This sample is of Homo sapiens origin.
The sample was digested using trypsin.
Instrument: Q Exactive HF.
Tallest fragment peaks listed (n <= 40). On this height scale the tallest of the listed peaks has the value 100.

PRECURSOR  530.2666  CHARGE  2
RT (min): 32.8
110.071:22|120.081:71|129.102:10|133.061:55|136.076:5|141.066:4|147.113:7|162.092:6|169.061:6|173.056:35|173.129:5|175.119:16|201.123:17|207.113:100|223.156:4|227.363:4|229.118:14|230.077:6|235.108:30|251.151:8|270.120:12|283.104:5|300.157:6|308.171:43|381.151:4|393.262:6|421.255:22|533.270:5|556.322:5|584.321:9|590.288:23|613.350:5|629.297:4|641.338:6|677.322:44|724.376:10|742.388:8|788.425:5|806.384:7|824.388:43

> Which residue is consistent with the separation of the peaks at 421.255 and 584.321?
The gap comes to 163.066. The residue that fits is tyrosine (Y), residue mass 163.063.

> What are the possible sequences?
GLHLYGTQGN - near certain

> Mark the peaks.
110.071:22 imm. H|120.081:71 ?|129.102:10 ?|133.061:55 y1|136.076:5 imm. Y|141.066:4 ?|147.113:7 ?|162.092:6 ?|169.061:6 ?|173.056:35 y2-NH3|173.129:5 ?|175.119:16 ?|201.123:17 ?|207.113:100 ?|223.156:4 ?|227.363:4 ?|229.118:14 ?|230.077:6 ?|235.108:30 ?|251.151:8 ?|270.120:12 ?|283.104:5 ?|300.157:6 ?|308.171:43 b3|381.151:4 ?|393.262:6 a4|421.255:22 b4|533.270:5 ?|556.322:5 a5|584.321:9 b5|590.288:23 ?|613.350:5 ?|629.297:4 ?|641.338:6 b6|677.322:44 ?|724.376:10 b7-H2O|742.388:8 b7|788.425:5 ?|806.384:7 ?|824.388:43 ?

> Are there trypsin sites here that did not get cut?
Missed cleavages: none.

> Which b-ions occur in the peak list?
b3, b4, b5, b6 and b7.

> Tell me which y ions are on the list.
y1.

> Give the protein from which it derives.
Tetraspanin-4 (TSPAN4, O14817), residues 122 to 131.